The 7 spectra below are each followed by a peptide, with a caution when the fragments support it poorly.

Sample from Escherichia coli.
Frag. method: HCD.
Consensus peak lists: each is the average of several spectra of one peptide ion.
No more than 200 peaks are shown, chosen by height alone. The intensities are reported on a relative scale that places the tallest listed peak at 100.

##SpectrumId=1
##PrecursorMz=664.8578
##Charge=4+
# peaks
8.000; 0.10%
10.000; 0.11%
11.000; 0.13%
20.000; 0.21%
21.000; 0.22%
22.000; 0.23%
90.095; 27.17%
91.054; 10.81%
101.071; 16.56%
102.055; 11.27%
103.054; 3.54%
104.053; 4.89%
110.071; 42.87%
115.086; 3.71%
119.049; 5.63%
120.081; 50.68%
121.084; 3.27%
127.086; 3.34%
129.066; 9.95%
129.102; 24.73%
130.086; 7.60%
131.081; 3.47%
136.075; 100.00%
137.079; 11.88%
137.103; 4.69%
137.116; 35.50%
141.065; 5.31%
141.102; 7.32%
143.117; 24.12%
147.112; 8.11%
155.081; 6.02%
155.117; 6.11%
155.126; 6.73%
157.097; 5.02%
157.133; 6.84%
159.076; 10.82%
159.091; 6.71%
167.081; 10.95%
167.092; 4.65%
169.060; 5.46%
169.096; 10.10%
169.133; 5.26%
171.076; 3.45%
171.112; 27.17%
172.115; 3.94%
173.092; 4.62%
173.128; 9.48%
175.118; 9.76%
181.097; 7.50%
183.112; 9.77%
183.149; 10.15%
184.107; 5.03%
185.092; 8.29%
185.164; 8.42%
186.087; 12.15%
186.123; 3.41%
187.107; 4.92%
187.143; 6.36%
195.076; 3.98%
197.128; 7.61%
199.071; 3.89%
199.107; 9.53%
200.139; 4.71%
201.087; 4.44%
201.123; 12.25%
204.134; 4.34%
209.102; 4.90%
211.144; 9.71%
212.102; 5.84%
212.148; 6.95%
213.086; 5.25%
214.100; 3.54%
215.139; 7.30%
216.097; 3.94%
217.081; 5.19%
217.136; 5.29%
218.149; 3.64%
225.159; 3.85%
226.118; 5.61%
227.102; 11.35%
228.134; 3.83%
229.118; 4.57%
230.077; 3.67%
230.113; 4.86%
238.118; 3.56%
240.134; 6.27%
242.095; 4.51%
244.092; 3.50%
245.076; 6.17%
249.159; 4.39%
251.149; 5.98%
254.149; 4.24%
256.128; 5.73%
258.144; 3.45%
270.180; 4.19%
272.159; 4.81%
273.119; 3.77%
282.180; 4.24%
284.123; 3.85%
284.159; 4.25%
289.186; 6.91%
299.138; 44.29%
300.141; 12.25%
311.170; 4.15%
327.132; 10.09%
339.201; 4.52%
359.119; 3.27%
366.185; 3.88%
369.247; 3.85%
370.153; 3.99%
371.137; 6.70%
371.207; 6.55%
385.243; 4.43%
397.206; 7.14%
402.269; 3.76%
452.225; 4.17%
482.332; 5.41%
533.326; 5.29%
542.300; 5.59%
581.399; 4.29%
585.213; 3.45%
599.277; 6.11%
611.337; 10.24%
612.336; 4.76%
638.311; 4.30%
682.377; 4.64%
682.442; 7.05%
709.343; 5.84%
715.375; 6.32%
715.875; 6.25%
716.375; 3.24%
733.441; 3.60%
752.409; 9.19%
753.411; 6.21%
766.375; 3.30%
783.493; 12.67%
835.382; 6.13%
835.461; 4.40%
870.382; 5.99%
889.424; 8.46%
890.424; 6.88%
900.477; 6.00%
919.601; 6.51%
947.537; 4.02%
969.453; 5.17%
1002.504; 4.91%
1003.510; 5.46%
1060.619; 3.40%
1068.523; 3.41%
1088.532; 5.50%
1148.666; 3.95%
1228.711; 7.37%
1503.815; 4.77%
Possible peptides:
1. QMQVGGKDPLVPEENDK[Label:13C(6)15N(2)]TTVIALR[Label:13C(6)15N(4)]	fairly confident
Calculated mass: 2655.4021 Da; Organism: Escherichia coli
Identified fragments: 369.247 (y3 +ALR[Label:13C(6)15N(4)]) | 482.332 (y4 +I) | 581.399 (y5 +V) | 682.442 (y6 +T) | 783.493 (y7 +T) | 919.601 (y8 +K[Label:13C(6)15N(2)]) | 1148.666 (y10 +ND) | 1503.815 (y13 +PEE) | 752.409 (y13++) | 242.095 (b2-H2O) | 370.153 (b3-H2O) | 371.137 (b3-NH3) | 101.071 (a1) | 102.055 (imm. E) | 104.053 (imm. M)

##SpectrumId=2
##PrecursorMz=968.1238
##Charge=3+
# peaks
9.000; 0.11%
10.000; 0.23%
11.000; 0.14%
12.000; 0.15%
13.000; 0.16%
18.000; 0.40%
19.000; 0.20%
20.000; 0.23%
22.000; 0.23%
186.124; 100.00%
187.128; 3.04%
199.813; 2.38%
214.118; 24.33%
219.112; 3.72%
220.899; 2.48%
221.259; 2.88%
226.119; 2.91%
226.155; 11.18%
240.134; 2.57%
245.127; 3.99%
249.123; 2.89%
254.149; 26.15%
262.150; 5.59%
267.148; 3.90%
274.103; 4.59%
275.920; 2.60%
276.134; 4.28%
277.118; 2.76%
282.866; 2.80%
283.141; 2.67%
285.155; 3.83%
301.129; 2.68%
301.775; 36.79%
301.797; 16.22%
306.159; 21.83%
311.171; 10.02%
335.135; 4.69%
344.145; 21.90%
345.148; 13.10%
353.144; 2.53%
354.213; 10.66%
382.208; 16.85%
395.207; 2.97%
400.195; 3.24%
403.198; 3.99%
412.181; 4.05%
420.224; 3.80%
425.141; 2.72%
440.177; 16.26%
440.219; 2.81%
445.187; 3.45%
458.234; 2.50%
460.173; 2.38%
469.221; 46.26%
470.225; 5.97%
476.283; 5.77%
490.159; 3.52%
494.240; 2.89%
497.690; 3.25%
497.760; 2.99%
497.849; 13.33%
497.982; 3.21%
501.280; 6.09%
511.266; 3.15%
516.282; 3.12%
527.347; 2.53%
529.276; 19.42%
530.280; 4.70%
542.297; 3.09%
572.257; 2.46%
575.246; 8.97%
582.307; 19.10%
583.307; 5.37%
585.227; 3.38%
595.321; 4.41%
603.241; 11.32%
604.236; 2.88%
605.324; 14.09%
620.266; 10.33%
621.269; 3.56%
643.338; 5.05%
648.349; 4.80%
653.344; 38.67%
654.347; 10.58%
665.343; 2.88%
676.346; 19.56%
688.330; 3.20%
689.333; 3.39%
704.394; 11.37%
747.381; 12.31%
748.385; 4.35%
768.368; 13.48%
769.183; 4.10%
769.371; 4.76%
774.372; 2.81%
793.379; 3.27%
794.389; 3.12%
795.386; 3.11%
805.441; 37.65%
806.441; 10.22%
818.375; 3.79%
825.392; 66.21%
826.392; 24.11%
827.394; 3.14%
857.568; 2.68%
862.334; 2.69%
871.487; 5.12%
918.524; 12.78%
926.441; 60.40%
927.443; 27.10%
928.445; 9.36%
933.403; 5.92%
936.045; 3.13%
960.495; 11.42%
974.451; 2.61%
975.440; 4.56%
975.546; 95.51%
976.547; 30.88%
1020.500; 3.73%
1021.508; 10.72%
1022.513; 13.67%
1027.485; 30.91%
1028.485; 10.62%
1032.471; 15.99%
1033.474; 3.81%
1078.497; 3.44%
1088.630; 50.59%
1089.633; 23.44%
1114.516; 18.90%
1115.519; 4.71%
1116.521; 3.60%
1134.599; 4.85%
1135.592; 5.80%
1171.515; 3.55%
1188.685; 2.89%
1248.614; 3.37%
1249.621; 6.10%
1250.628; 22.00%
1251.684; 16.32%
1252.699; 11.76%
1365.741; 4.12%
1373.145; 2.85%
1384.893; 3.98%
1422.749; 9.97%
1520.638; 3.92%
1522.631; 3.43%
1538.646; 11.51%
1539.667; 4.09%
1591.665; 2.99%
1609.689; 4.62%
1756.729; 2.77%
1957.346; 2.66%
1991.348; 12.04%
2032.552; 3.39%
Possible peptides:
1. EFRLT[Phospho]MT[Phospho]RGDIGNYLGLTVETISR	fairly confident
Calculated mass: 2901.3497 Da; Organism: Escherichia coli
Identified fragments: 262.150 (y2 +SR) | 476.283 (y4 +TI) | 605.324 (y5 +E) | 704.394 (y6 +V) | 805.441 (y7 +T) | 918.524 (y8 +L) | 975.546 (y9 +G) | 1088.630 (y10 +L) | 1251.684 (y11 +Y) | 1365.741 (y12 +N) | 1422.749 (y13 +G) | 277.118 (b2 +EF) | 245.127 (y2-NH3) | 529.276 (b4-NH3) | 249.123 (a2) | 285.155 (int(IGN)) | 335.135 (int(GNY)) | 530.280 (b4-NH3 M+1) | 806.441 (y7 M+1) | 976.547 (y9 M+1) | 1089.633 (y10 M+1) | 1252.699 (y11 M+1)

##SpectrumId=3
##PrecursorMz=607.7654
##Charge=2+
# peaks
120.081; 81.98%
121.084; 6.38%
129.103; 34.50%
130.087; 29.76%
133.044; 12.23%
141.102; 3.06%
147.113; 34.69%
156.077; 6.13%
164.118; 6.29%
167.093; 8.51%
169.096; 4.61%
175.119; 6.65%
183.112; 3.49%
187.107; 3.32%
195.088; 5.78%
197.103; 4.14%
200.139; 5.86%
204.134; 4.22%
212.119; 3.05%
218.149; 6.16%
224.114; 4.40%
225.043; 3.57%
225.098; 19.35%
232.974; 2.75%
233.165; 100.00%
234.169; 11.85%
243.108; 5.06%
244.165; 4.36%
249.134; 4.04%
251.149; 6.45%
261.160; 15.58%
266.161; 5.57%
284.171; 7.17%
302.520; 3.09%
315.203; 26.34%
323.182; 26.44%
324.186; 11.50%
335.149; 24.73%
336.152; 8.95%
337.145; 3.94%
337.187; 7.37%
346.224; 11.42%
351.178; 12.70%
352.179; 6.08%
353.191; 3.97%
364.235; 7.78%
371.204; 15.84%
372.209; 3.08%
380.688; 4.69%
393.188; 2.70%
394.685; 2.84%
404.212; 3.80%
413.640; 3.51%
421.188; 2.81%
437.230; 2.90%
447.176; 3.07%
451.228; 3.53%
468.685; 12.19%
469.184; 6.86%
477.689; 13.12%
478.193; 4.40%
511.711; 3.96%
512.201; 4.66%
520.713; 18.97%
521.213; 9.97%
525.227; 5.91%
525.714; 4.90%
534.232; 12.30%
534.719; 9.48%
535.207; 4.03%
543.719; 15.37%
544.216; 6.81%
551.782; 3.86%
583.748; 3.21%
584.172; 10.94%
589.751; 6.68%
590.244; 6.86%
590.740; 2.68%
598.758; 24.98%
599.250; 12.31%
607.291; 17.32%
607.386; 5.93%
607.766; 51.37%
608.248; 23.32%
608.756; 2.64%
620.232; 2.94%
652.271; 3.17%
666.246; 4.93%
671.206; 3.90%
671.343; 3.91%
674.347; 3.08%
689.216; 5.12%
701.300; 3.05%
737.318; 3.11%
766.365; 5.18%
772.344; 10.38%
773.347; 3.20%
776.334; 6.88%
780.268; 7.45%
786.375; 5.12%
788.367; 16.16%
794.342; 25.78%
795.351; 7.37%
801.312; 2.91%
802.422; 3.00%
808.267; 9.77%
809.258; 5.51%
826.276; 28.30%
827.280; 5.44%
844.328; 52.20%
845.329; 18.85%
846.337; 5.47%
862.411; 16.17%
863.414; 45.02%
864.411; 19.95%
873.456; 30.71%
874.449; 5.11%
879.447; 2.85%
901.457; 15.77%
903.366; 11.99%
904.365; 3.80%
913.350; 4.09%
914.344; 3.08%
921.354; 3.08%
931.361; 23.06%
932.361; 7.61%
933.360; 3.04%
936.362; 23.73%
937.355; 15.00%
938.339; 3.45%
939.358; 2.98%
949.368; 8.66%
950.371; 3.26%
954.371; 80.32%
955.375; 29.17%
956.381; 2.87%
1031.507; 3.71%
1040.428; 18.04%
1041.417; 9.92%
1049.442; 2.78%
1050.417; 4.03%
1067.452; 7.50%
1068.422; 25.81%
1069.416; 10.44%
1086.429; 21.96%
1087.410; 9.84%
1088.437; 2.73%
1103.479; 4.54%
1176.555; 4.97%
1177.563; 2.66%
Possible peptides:
1. FIC[Carbamidomethyl]GTQDSHK with a sodium ion in place of a proton (+21.982 Da); the site is not settled	confident
Organism: Escherichia coli
Identified fragments: 147.113 (y1 +K) | 284.171 (y2 +H) | 371.204 (y3 +S) | 737.318 (y6 +TQD[Cation:Na]) | 794.342 (y7 +G) | 954.371 (y8 +C[Carbamidomethyl]) | 477.689 (y8++) | 1067.452 (y9 +I) | 534.232 (y9++) | 261.160 (b2 +FI) | 421.188 (b3 +C[Carbamidomethyl]) | 844.328 (b7) | 931.361 (b8 +S) | 1068.422 (b9 +H) | 129.103 (y1-H2O) | 130.087 (y1-NH3) | 266.161 (y2-H2O) | 353.191 (y3-H2O) | 776.334 (y7-H2O) | 936.362 (y8-H2O) | 468.685 (y8-H2O++) | 1049.442 (y9-H2O) | 525.227 (y9-H2O++) | 913.350 (b8-H2O) | 1050.417 (b9-H2O) | 233.165 (a2) | 903.366 (a8) | 1040.428 (a9) | 598.758 (p-H2O++) | 599.250 (p-NH3++) | 607.766 (p++) | 197.103 (int(SH-CO)) | 225.098 (int(SH)) | 120.081 (imm. F) | 133.044 (imm. C(cam)) | 121.084 (imm. F M+1) | 234.169 (a2 M+1) | 372.209 (y3 M+1) | 469.184 (y8-H2O++ M+1) | 478.193 (y8++ M+1) | 795.351 (y7 M+1) | 845.329 (b7 M+1) | 846.337 (b7 M+2) | 904.365 (a8 M+1) | 914.344 (b8-H2O M+1) | 932.361 (b8 M+1) | 933.360 (b8 M+2) | 937.355 (y8-H2O M+1) | 955.375 (y8 M+1) | 956.381 (y8 M+2) | 1041.417 (a9 M+1) | 1069.416 (b9 M+1)

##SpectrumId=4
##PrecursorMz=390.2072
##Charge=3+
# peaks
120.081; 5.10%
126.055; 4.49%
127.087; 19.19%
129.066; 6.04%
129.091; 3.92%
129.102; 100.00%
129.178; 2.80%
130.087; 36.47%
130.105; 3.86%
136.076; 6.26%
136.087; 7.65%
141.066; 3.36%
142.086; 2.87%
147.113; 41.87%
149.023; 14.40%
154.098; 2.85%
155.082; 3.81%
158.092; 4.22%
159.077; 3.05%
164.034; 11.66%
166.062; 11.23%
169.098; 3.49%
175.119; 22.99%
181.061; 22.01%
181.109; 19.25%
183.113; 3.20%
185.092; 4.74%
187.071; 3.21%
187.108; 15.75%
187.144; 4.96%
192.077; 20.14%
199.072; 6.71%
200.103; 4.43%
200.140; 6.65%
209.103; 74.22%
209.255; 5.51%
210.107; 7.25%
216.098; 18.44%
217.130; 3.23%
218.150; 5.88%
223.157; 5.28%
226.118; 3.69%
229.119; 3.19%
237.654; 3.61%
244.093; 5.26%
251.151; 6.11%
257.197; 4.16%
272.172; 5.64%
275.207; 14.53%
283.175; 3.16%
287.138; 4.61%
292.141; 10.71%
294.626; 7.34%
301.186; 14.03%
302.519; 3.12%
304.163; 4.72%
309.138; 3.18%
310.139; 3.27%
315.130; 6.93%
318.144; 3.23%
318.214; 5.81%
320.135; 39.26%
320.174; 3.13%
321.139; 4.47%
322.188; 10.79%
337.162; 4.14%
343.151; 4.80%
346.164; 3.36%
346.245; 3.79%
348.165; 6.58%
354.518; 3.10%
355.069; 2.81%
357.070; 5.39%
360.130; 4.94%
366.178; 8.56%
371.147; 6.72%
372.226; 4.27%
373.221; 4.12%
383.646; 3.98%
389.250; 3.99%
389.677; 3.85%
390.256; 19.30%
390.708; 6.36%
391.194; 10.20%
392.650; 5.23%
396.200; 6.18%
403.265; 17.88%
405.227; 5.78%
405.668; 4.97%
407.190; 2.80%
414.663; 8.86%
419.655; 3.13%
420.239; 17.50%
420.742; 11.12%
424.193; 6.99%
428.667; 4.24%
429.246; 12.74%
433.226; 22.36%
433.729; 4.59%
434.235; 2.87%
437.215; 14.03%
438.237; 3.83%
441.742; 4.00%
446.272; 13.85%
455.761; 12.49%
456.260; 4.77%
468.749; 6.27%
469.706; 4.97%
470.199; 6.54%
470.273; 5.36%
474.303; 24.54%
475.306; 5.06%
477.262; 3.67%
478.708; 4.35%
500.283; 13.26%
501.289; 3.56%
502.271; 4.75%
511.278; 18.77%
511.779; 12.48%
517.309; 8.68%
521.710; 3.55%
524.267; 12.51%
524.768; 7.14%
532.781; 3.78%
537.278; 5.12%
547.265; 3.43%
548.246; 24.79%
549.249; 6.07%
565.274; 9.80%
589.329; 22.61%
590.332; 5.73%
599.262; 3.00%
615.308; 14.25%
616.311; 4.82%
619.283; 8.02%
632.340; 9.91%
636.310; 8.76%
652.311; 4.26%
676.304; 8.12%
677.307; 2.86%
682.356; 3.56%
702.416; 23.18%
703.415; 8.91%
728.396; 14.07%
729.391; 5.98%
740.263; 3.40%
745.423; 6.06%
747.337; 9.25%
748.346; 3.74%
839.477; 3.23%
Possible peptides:
1. SQAHLDAGAK[Carbamyl]K	confident
Calculated mass: 1167.5996 Da
Identified fragments: 147.113 (y1 +K) | 318.214 (y2 +K[Carbamyl]) | 446.272 (y4 +GA) | 517.309 (y5 +A) | 632.340 (y6 +D) | 745.423 (y7 +L) | 441.742 (y8++ +H) | 477.262 (y9++ +A) | 216.098 (b2 +SQ) | 287.138 (b3 +A) | 424.193 (b4 +H) | 537.278 (b5 +L) | 652.311 (b6 +D) | 129.102 (y1-H2O) | 130.087 (y1-NH3) | 301.186 (y2-NH3) | 372.226 (y3-NH3) | 429.246 (y4-NH3) | 500.283 (y5-NH3) | 615.308 (y6-NH3) | 728.396 (y7-NH3) | 433.226 (y8-NH3++) | 468.749 (y9-NH3++) | 532.781 (y10-NH3++) | 199.072 (b2-NH3) | 318.144 (b6-NH3++) | 396.200 (a4) | 200.103 (int(AGA)) | 244.093 (int(DAG)) | 315.130 (int(DAGA)) | 322.188 (int(AHL)) | 337.162 (int(QAH)) | 366.178 (int(HLD)) | 437.215 (int(AHLD)) | 130.105 (y1-H2O M+1) | 433.729 (y8-NH3++ M+1) | 434.235 (y8-NH3++ M+2) | 501.289 (y5-NH3 M+1) | 616.311 (y6-NH3 M+1) | 729.391 (y7-NH3 M+1)

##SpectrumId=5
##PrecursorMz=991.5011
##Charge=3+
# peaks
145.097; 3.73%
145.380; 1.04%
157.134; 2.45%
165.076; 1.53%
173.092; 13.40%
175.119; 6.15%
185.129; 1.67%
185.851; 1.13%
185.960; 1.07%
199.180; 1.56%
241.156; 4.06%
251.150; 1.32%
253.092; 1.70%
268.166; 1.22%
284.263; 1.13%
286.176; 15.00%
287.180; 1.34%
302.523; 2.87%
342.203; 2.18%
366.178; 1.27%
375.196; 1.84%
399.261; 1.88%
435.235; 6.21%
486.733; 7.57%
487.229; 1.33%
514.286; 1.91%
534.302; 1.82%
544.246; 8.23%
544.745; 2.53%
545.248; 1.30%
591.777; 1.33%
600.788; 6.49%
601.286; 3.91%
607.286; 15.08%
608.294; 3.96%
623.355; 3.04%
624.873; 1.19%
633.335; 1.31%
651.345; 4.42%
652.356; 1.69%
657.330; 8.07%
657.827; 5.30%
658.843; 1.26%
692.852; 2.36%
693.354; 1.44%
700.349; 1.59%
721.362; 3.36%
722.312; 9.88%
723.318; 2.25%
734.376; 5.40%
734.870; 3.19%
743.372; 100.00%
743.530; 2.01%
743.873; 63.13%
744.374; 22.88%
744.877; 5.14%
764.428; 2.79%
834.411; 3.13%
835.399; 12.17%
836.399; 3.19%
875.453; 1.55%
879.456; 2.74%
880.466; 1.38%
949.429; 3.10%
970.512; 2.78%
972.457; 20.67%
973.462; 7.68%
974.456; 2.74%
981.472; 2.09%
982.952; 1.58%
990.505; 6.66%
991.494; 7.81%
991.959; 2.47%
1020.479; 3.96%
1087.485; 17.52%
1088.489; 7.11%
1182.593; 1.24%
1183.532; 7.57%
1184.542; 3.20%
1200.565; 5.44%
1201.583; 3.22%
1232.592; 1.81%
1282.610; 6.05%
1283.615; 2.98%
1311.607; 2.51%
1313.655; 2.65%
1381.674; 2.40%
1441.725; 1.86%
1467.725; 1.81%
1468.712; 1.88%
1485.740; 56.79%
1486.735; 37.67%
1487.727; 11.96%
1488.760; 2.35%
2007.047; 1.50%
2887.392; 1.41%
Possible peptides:
1. PISSTYTLKAIETGEVVYADGNEVPYR	fairly confident
Calculated mass: 2971.4815 Da; Organism: Escherichia coli
Identified fragments: 175.119 (y1 +R) | 435.235 (y3 +PY) | 534.302 (y4 +V) | 834.411 (y7 +GNE) | 949.429 (y8 +D) | 1020.479 (y9 +A) | 1183.532 (y10 +Y) | 1282.610 (y11 +V) | 1381.674 (y12 +V) | 2007.047 (b19-NH3) | 991.494 (p+++) | 1486.735 (p++) | 1184.542 (y10 M+1) | 1283.615 (y11 M+1)

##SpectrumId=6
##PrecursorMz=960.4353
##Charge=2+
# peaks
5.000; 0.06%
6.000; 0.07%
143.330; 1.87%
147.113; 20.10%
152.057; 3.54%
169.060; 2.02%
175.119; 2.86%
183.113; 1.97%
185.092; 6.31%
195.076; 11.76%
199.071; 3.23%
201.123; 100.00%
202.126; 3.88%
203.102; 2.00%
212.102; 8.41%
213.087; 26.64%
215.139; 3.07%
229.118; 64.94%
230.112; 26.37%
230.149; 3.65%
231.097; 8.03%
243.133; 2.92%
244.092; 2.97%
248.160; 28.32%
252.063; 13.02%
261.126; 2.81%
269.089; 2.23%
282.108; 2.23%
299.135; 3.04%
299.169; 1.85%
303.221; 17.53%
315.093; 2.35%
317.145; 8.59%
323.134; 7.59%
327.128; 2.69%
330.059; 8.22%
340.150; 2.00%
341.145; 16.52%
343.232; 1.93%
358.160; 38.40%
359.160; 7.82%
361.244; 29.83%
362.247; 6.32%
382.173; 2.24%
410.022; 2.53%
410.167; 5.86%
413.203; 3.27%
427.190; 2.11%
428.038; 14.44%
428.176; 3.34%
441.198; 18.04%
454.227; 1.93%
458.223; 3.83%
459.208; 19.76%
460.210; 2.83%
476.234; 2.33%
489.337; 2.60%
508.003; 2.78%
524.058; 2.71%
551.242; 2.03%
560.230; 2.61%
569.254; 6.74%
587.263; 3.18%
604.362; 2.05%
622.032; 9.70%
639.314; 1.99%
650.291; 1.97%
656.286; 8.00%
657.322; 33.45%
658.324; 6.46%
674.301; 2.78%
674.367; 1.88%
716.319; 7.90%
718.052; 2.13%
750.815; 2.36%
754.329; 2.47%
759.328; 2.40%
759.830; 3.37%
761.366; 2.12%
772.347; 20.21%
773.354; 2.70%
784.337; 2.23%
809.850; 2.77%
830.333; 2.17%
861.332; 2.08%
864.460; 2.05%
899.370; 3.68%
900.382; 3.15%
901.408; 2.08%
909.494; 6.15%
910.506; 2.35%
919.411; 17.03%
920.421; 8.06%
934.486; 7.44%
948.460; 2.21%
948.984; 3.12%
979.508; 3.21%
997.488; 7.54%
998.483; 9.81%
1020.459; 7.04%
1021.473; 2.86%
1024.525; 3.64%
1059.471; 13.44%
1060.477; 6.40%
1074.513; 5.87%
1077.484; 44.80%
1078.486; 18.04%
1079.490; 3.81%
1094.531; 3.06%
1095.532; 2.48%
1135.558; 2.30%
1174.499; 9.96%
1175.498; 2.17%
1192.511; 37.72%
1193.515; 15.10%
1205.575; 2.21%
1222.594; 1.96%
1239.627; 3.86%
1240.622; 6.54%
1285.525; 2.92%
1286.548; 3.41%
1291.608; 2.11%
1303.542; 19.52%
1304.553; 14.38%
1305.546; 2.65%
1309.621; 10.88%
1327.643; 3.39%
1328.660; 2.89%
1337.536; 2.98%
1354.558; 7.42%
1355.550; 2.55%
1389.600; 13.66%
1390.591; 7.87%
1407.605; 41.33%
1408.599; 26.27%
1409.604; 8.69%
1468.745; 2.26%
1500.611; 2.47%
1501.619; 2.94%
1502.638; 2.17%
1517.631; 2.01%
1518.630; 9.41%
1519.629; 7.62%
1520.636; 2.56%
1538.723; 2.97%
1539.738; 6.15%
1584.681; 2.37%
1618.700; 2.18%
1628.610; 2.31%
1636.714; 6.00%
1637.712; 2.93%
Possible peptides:
1. DLETQSQDGT[Phospho]FEKLTK	leaning
2. DLETQS[Phospho]QDGTFEKLTK	doubtful
Identified fragments (top candidate): 147.113 (y1 +K) | 248.160 (y2 +T) | 361.244 (y3 +L) | 489.337 (y4 +K) | 229.118 (b2 +DL) | 358.160 (b3 +E) | 459.208 (b4 +T) | 587.263 (b5 +Q) | 674.301 (b6 +S) | 230.149 (y2-H2O) | 343.232 (y3-H2O) | 551.242 (y9-NH3++) | 340.150 (b3-H2O) | 441.198 (b4-H2O) | 569.254 (b5-H2O) | 656.286 (b6-H2O) | 899.370 (b8-H2O) | 201.123 (a2) | 299.135 (int(TQS-H2O)) | 317.145 (int(TQS)) | 341.145 (int(ETQ-H2O)) | 359.160 (int(ETQ)) | 202.126 (a2 M+1) | 362.247 (y3 M+1) | 460.210 (b4 M+1) | 900.382 (b8-H2O M+1)

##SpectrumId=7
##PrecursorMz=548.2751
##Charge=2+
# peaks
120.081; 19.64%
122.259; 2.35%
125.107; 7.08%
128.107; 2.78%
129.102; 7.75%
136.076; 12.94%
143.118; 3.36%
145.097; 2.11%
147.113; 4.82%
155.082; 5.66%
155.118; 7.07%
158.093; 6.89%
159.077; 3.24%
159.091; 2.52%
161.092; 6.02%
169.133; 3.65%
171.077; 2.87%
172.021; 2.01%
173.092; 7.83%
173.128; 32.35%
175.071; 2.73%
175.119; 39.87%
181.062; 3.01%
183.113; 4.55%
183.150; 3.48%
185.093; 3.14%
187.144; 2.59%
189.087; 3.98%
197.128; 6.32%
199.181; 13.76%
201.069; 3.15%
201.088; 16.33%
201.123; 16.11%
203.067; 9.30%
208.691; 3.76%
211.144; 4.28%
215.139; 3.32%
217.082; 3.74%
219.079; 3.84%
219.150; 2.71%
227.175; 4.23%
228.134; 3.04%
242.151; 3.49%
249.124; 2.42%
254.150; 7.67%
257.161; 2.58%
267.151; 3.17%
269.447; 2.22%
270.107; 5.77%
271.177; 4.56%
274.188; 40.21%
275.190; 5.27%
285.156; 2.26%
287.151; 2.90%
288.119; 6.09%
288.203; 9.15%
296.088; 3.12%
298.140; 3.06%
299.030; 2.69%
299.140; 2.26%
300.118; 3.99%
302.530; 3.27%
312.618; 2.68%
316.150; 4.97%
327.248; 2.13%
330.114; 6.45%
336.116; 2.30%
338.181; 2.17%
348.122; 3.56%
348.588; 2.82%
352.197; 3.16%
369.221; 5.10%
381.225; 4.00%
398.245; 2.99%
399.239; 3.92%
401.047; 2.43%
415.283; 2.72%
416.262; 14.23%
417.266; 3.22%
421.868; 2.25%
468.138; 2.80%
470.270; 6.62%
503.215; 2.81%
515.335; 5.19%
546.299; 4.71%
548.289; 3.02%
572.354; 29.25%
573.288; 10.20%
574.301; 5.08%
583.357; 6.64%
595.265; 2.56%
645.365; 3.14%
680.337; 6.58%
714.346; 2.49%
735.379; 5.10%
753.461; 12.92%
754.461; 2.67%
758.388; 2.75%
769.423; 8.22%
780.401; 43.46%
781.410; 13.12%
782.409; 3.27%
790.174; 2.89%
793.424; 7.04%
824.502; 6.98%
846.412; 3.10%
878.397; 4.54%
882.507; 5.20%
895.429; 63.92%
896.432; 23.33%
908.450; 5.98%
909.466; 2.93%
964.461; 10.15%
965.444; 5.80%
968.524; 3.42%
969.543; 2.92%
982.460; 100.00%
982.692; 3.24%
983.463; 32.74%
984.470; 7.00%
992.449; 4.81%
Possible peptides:
1. LSDY[Nitro]GVQLR	confident
Calculated mass: 1094.5356 Da; Organism: Escherichia coli
Identified fragments: 175.119 (y1 +R) | 288.203 (y2 +L) | 416.262 (y3 +Q) | 515.335 (y4 +V) | 572.354 (y5 +G) | 780.401 (y6 +Y[Nitro]) | 895.429 (y7 +D) | 982.460 (y8 +S) | 201.123 (b2 +LS) | 316.150 (b3 +D) | 158.093 (y1-NH3) | 271.177 (y2-NH3) | 398.245 (y3-H2O) | 399.239 (y3-NH3) | 878.397 (y7-NH3) | 183.113 (b2-H2O) | 298.140 (b3-H2O) | 173.128 (a2) | 175.071 (int(SD-CO)) | 203.067 (int(SD)) | 228.134 (int(VQ)) | 242.151 (int(QL)) | 285.156 (int(GVQ)) | 468.138 (int(SDY[Nitro]G)) | 136.076 (imm. Y) | 417.266 (y3 M+1) | 781.410 (y6 M+1) | 782.409 (y6 M+2) | 896.432 (y7 M+1) | 983.463 (y8 M+1) | 984.470 (y8 M+2)